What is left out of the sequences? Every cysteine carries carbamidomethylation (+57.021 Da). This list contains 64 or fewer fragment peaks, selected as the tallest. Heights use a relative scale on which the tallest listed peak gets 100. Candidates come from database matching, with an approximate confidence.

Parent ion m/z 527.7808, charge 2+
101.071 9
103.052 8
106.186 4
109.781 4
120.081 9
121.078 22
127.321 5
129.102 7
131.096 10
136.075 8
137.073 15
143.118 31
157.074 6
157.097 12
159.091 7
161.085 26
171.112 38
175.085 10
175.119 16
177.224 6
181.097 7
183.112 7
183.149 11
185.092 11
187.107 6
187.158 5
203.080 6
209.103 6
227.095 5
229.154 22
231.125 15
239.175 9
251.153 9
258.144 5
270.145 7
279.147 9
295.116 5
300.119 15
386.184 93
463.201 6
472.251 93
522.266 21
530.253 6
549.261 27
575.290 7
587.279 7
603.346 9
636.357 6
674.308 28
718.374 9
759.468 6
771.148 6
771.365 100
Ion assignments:
175.12	y(1)
472.25	y(4)
587.28	y(5)
674.31	y(6)
771.37	y(7)
386.18	y(7)^2
171.11	b(2)
143.12	a(2)
157.10	internal PS-CO
185.09	internal PS
300.12	internal PSD
Suggested sequence: GLLPSDPAER
Match confidence: high
PTMs: none; Chemical formula: C45H75N13O16; Calculated monoisotopic mass: 1053.5455 Da; Precursor error: +1.5 ppm; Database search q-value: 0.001; Source protein: Chlorophyll a-b binding protein, chloroplastic (LOC112286823, A9TED6); Protein positions: 193-202; Taxon: Physcomitrium patens; Observed mass: 1053.547 Da; Stretches of unproven order: G1-L2, P7-E9

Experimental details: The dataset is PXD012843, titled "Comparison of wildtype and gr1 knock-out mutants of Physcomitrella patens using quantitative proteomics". This one is from Physcomitrium patens. 15N metabolic labelling of protonema, mill homogenisation, SDS extraction, FASP tryptic digestion; nanoLC C18 50 cm gradient on Q Exactive Plus, positive mode, top-12 HCD data-dependent acquisition. Conditions of this sample: material: protonema; treatment: low light; mixed genotypes: wild type background (plastid roGFP2 sensor line) and gr1 knockout. The proteins were cleaved with trypsin. Precursors were fragmented using HCD.